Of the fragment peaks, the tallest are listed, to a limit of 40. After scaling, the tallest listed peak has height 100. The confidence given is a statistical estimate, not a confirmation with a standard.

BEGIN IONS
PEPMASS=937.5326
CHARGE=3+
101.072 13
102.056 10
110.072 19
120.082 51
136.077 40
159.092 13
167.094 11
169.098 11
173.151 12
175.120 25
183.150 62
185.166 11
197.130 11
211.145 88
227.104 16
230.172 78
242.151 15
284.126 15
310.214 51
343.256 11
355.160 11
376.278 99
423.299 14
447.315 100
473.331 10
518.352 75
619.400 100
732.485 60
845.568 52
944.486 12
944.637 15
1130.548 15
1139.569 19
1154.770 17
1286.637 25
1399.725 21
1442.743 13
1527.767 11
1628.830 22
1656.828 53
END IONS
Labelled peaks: 101.072 -> Q immonium, 102.056 -> E immonium, 120.082 -> F immonium, 169.098 -> int(AP), 183.150 -> int(PL-28), 211.145 -> int(PL), 227.104 -> int(EP), 230.172 -> cleaved tag, 242.151 -> int(LQ), 284.126 -> int(GEP), 310.214 -> int(PLV), 355.160 -> int(AGEP), 376.278 -> y1, 423.299 -> int(PLVI), 447.315 -> y2, 518.352 -> y3, 619.400 -> y4, 732.485 -> y5, 845.568 -> y6, 944.637 -> y7, 1139.569 -> b10, 1154.770 -> y9, 1286.637 -> b11, 1399.725 -> b12, 1527.767 -> b14, 1628.830 -> a15, 1656.828 -> b15
Peptide: VDLQAPTREEFLAGEPLVILTAAK[TMT6plex] (confidence 99%)
Mods: a TMT 6/10/11-plex tag on K24; Formula: C125[13C]4H213N30[15N]O38; Protein match: Pantothenate synthetase (panC, Q0K7I6); Protein positions: 247-270; Organism: Cupriavidus necator; Observed mass: 2809.576 Da; Order taken from the database: V1-E10, A13-G14, P16-L17

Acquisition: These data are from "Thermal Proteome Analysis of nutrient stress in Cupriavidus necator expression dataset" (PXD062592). Sample source (organism): Cupriavidus necator H16. Sample details: strain: H16; material: cells. The protease here was trypsin. Instrument: Q Exactive. Fragment m/z values are singly charged equivalents where a charge could be assigned, and as recorded otherwise.